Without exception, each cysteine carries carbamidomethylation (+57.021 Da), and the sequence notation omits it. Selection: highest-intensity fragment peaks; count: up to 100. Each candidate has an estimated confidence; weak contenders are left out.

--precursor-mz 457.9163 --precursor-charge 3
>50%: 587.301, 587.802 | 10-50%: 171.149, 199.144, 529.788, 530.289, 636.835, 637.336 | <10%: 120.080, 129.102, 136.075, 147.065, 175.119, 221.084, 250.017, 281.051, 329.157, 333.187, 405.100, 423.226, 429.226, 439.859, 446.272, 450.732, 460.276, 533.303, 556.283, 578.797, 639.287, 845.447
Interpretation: VVDGRPSQSLGTR
Certainty: almost certain, 99%
Monoisotopic mass: 1370.7266 Da
Mass error: +0.3 ppm
Backbone bonds with an ion: 8 of 12
Observed mass: 1370.727 Da
Stretches of unproven order: G4-R5, P6-Q8, G11-T12
Peak assignments: 171.149 is a2; 175.119 is y1; 199.144 is b2; 329.157 is DGR internal; 333.187 is y3; 423.226 is y8^2; 446.272 is y4; 529.788 is y10^2; 533.303 is y5; 587.301 is y11^2; 587.802 is y11^2 13C; 636.835 is y12^2; 637.336 is y12^2 13C; 845.447 is y8

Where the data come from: The peptides result from digestion with trypsin. Tandem mass spectra were obtained on Orbitrap Astral.